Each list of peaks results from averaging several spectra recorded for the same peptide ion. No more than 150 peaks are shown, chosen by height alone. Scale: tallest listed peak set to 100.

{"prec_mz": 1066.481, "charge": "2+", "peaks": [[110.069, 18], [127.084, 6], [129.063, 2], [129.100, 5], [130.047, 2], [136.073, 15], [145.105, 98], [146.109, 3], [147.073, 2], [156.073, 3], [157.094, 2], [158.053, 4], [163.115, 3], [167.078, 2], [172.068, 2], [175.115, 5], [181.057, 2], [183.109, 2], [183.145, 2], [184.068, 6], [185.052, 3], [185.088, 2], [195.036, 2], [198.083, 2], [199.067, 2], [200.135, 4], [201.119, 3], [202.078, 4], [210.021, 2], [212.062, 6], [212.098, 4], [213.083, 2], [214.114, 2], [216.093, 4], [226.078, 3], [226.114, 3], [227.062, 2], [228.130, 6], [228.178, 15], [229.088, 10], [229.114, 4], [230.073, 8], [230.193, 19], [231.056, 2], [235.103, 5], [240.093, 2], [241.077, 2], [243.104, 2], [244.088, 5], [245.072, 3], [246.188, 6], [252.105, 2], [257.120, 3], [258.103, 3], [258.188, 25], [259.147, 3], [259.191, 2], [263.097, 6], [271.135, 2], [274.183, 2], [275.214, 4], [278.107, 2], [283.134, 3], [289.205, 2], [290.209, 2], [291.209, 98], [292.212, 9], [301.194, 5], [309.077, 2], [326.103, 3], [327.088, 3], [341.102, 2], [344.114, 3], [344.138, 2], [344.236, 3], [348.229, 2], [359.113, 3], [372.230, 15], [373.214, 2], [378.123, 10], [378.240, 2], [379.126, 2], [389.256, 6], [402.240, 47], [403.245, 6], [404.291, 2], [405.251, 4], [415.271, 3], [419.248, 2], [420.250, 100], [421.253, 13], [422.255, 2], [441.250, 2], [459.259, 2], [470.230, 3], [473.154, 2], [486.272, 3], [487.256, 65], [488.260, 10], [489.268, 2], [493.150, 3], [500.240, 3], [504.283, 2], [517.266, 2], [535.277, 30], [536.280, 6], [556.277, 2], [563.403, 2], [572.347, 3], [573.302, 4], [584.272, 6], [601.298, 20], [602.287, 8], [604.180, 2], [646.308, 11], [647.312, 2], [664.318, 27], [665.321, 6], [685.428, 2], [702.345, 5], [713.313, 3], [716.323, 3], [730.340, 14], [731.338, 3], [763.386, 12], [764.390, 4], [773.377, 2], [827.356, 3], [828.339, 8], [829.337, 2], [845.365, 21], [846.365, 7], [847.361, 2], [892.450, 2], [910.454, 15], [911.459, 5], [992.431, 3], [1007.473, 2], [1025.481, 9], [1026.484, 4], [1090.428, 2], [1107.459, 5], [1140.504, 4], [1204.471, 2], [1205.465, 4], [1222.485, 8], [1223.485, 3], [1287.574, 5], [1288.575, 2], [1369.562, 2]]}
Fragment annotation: y2 = 420.250 | whole tag = 145.105 | y1 = 291.209 | b3 = 487.256 | y2-H2O = 402.240 | y3 = 535.277 | y4 = 664.318 | b1 = 258.188 | b6 = 845.365 | b4 = 601.298 | a1 = 230.193 | b2 = 372.230 | y6 = 910.454 | b5 = 730.340 | y2 isotope = 421.253 | y5 = 763.386 | y4-H2O = 646.308 | b3 isotope = 488.260 | internal DFD = 378.123 | y1 isotope = 292.212 | y7 = 1025.481 | internal ND = 230.073 | b9 = 1222.485 | b6-NH3 = 828.339 | b6 isotope = 846.365 | y2-H2O isotope = 403.245 | y4 isotope = 665.321 | internal DF = 263.097 | b4-NH3 = 584.272 | y3 isotope = 536.280 | y6 isotope = 911.459 | internal NE = 244.088 | a5 = 702.345 | y9 = 1287.574 | internal DF-CO = 235.103 | b8 = 1107.459 | internal ND-CO = 202.078 | a4 = 573.302 | internal NE-CO = 216.093 | y8 = 1140.504 | b9-NH3 = 1205.465 | y7 isotope = 1026.484 | y5 isotope = 764.390 | internal VE = 229.114 | internal NDN = 344.114 | internal DNE = 359.113 | b5 isotope = 731.338 | internal DFDD = 493.150 | b6-H2O = 827.356 | b9 isotope = 1223.485 | a2 = 344.236 | internal ED = 245.072 | b5-NH3 = 713.313 | internal NE-H2O = 226.078 | b7 = 992.431 | internal VE-CO = 201.119 | whole tag isotope = 146.109 | b3-NH3 = 470.230 | internal ED-H2O = 227.062 | y9 isotope = 1288.575 | y2 2nd isotope = 422.255 | y4-H2O isotope = 647.312 | y3-H2O = 517.266 | b6-NH3 isotope = 829.337 | internal NDNE = 473.154 | b8-NH3 = 1090.428 | b6 2nd isotope = 847.361 | y6-H2O = 892.450 | internal DD = 231.056 | b9-H2O = 1204.471 | a3 = 459.259 | b3 2nd isotope = 489.268 | y1-NH3 = 274.183 | internal DFD isotope = 379.126 | y7-H2O = 1007.473 | b10 = 1369.562 | internal VED = 344.138 | b1 isotope = 259.191 | internal DNE-H2O = 341.102
Plausible peptides:
  [+144.1021]-LNDNEDFDDFVEDEK[+144.1021]	99%
Elemental formula: C86[13C]6H134N20[15N]2O36; Calculated mass: 2130.9473 Da; Share of listed intensity explained: 77%; Bond coverage: 14 of 14

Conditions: Organism(s): Plasmodium falciparum. The method of fragmentation was HCD.